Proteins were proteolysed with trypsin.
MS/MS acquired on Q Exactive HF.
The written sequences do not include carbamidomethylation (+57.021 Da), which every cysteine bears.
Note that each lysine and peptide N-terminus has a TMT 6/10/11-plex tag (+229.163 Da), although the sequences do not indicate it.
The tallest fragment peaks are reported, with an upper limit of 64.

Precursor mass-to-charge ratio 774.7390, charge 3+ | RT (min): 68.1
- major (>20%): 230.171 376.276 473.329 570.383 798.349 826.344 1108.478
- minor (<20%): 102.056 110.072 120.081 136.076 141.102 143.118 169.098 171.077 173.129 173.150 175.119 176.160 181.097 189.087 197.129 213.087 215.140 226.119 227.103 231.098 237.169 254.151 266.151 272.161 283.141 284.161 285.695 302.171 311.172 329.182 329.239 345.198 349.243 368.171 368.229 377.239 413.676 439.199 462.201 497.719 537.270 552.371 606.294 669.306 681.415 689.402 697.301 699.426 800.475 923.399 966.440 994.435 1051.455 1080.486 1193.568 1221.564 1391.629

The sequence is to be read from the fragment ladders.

A precursor at m/z 774.7390 with charge 3+ means a neutral mass of 2321.195 Da.

Stepping through the y ions from the C-terminus, beginning from water plus a proton (19.018):
y1 376.276: +357.258 = K(+229.16)
y2 473.329: +97.053 = P
y3 570.383: +97.054 = P
y4 699.426: +129.043 = E
y5 800.475: +101.049 = T
Between the last y ion and the whole peptide (MH+): 1521.73 = an unread stretch

From a start of one proton (1.007), the b ions read from the N-terminal end:
b1 377.239: +376.232 = F with the terminal +229.16
b2 537.270: +160.031 = C(+57.02)
b3 697.301: +160.031 = C(+57.02)
b4 826.344: +129.043 = E
b5 923.399: +97.055 = P
b6 994.435: +71.036 = A
b7 1051.455: +57.020 = G
b8 1108.478: +57.023 = G
b9 1221.564: +113.086 = L/I

Given the precursor mass, the b ion at 1221.564 and the y ion at 800.475 break bonds that are 301.17 apart: an unread stretch

Partial sequence: FCCEPAGGL(301.17 Da)TEPPK. L stands for leucine or isoleucine, which have the same mass.

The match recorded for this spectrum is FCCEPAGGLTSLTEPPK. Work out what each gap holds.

301.17 = TSL (calculated 301.164)
The peptide's calculated mass is 2321.180 Da.

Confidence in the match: 0.99
Peak assignments:
  102.06 immonium E
  120.08 immonium F
  141.10 internal PA-CO
  169.10 internal PA
  171.08 internal TS-H2O
  189.09 internal TS
  197.13 internal LT-H2O
  213.09 internal TE-H2O
  215.14 internal LT
  226.12 internal PAG
  227.10 internal EP
  230.17 intact tag
  231.10 internal TE
  237.17 y2++
  254.15 internal GLT-H2O
  272.16 internal GLT
  283.14 internal PAGG
  284.16 internal LTS-H2O
  285.70 y3++
  302.17 internal LTS
  329.18 internal GGLT
  349.24 a1
  376.28 y1
  377.24 b1
  473.33 y2
  537.27 b2
  552.37 y3-H2O
  570.38 y3
  669.31 a3
  681.42 y4-H2O
  697.30 b3
  699.43 y4
  798.35 a4
  800.48 y5
  826.34 b4
  923.40 b5
  966.44 a6
  994.44 b6
  1051.46 b7
  1080.49 a8
  1108.48 b8
  1193.57 a9
  1221.56 b9
  1391.63 b11-H2O